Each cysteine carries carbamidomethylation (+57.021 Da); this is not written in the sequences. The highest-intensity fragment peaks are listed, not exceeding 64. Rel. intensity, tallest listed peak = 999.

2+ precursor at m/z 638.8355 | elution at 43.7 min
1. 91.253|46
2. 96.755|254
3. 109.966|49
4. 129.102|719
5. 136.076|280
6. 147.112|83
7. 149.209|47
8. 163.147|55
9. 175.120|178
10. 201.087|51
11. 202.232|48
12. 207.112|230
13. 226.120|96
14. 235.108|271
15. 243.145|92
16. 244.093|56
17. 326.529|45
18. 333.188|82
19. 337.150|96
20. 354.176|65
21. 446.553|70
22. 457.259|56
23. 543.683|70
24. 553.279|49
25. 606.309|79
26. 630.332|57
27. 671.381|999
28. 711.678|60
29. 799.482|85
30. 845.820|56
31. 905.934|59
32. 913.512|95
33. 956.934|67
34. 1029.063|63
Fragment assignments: y1 at 175.120; y3 at 333.188; y6 at 671.381; y7 at 799.482; y8 at 913.512; y8^2 at 457.259; b2 at 235.108; a2 at 207.112; prec-17^2 at 630.332; internal AE at 201.087; internal NK at 243.145; internal EN at 244.093; immonium Y at 136.076
Candidates:
1. YAENKPLQSAR (confidence 99%)
Elemental formula: C55H89N17O18
Calculated mass: 1275.6571 Da
Backbone bonds with an ion: 6 of 10
Protein match: Adenosylhomocysteinase (TRIADDRAFT_24527, B3RUN3)
Residues: 64-74
Neutral mass: 1275.656 Da
Residues whose order the peaks leave open: Y1-A2, P6-Q8, S9-A10

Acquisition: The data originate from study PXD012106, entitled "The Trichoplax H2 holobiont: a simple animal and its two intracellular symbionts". In terms of species, the sample is from Trichoplax sp. H2. Sample details: material: whole animals. The protease used was trypsin. MS instrument: Q Exactive | fragmentation: HCD.